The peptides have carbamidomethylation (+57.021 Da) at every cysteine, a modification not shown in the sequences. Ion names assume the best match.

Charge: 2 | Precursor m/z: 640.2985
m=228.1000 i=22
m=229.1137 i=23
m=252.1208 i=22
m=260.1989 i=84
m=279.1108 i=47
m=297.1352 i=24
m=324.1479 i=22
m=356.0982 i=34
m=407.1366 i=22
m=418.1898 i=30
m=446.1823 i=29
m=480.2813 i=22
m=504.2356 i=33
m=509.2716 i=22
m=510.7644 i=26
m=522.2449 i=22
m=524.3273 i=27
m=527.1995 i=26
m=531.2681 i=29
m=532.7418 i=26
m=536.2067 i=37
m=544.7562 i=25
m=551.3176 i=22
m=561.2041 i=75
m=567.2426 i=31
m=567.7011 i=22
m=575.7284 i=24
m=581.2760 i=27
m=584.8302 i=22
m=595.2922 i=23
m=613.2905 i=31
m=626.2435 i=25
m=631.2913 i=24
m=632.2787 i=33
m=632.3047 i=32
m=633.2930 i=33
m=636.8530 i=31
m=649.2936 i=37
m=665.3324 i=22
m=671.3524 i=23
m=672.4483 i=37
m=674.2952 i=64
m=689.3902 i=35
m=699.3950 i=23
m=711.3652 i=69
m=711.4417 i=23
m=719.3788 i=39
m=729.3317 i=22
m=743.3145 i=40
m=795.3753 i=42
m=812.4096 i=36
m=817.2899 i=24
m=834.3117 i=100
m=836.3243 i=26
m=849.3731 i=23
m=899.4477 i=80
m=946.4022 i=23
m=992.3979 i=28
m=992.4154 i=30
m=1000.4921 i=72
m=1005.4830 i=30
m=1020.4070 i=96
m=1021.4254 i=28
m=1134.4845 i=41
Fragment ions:
  260.20 y2 +IK
  719.38 y5 +ICW
  446.18 b3 +RCE
  561.20 b4 +D
  674.30 b5 +I
  834.31 b6 +C
  1020.41 b7 +W
  567.24 b8++ +I
  817.29 b6-NH3
  418.19 a3
  992.40 a7
  631.29 precursor-H2O++
Ranked matches:
* RCEDICWIK [very high, 98%]
Modifications: only the fixed ones; Molecular formula: C54H86N16O16S2; Precursor mass error: -1.9 ppm; Explained intensity: 28%; Bonds covered: 6 of 8; Protein: N(6)-adenosine-methyltransferase non-catalytic subunit METTL14 (METTL14, Q9HCE5); Species: Homo sapiens

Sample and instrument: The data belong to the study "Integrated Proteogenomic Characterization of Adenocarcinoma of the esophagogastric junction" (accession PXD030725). Organism: Homo sapiens. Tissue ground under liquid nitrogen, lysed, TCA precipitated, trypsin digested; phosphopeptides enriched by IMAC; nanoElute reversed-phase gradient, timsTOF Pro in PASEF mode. Experimental condition: material: esophagogastric junction tissue. Protease for the digest: trypsin.